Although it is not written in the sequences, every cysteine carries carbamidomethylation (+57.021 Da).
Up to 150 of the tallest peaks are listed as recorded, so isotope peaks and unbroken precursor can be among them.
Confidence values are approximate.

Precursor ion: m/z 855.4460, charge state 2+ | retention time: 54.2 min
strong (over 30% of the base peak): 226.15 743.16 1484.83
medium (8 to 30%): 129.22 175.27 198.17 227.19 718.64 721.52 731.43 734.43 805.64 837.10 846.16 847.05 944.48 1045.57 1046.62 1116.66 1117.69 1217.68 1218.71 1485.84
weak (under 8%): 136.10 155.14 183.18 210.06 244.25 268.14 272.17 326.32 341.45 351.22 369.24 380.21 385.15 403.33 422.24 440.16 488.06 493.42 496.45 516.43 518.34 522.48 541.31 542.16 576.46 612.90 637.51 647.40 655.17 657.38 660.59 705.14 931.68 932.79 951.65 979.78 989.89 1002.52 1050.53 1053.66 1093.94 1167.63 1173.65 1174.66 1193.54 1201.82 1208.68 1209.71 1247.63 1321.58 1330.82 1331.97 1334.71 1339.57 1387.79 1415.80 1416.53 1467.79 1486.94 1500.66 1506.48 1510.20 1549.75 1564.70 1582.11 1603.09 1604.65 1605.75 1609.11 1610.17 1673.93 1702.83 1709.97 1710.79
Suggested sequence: (+26.02)-AQPGLTATNVNVDEVR (fairly confident)
Mods: an acetaldehyde adduct on the N-terminus
Monoisotopic mass: 1708.8744 Da
Error: +1.8 ppm
Share of listed intensity explained: 52%
Bond coverage: 11 of 15
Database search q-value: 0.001
Order not fixed by the main ion series: A1-Q2, N9-V10, N11-V12, E14-V15
Peak annotations: 743.16 y14^2, 226.15 b2, 1484.83 y14, 1485.84 y14 iso1, 1217.68 y11, 1045.57 y9, 1218.71 y11 iso1, 1116.66 y10, 198.17 a2, 1046.62 y9 iso1, 175.27 y1, 731.43 y6, 1117.69 y10 iso1, 944.48 y8, 637.51 a7, 380.21 b4, 518.34 y4, 576.46 b6-H2O, 493.42 b5, 647.40 b7-H2O, 951.65 a10, 403.33 y3, 1330.82 y12, 1387.79 y13, 1331.97 y12 iso1, 1467.79 y14-NH3

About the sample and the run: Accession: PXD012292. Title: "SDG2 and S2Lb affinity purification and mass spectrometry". Sampled organism(s): Arabidopsis thaliana. Affinity purification-mass spectrometry was used to identify proteins interacting with the Arabidopsis histone H3K4 methyltransferase SDG2 and the COMPASS-like subunit S2Lb. Immunoprecipitates from myc-SDG2 and S2Lb-GFP expressing seedlings were compared with wild-type seedling controls across biological replicates. Recorded for this sample: material: seedlings; time: 10 days old. Proteins were cut into peptides with trypsin. The instrument in this experiment was Orbitrap Fusion. MS2 resolution: low (0.5 m/z tolerance).